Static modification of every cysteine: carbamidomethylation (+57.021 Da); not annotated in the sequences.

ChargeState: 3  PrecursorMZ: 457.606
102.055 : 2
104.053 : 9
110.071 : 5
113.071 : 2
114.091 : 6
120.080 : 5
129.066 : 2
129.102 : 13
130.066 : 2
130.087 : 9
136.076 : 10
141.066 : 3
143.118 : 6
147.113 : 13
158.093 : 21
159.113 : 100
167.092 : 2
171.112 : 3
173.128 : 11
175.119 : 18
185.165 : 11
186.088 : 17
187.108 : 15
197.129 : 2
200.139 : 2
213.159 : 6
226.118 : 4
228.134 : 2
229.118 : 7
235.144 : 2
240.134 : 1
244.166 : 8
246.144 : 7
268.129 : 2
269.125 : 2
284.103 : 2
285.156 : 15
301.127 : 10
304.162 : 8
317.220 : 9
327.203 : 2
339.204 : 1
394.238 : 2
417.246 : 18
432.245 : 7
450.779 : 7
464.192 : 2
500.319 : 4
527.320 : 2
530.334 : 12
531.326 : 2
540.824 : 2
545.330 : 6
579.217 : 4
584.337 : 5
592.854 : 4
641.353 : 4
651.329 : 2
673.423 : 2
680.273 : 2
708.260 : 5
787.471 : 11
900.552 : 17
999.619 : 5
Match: DIEILNKIKER
P(correct): 0.99
Calculated monoisotopic mass: 1369.7929 Da; Explained intensity: 23%; Cleavages seen: 8 of 10; Order not shown by the fragments: D1-I2, E3-I4
Annotation: 158.093 y1-NH3; 175.119 y1; 900.552 y7; 787.471 y6; 304.162 y2; 229.118 b2; 450.779 y7++; 432.245 y3; 545.330 y4; 584.337 b5; 527.320 y4-H2O; 673.423 y5; 394.238 y6++; 102.055 Imm-E

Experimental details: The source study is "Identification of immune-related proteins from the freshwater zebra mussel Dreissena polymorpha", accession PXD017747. The sample under study is from Dreissena polymorpha. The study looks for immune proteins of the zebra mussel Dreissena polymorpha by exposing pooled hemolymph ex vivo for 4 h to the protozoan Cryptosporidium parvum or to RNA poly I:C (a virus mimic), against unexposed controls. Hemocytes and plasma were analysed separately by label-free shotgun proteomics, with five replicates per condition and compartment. Enzyme used for proteolysis: trypsin. Measurements were performed with Q Exactive HF as the instrument.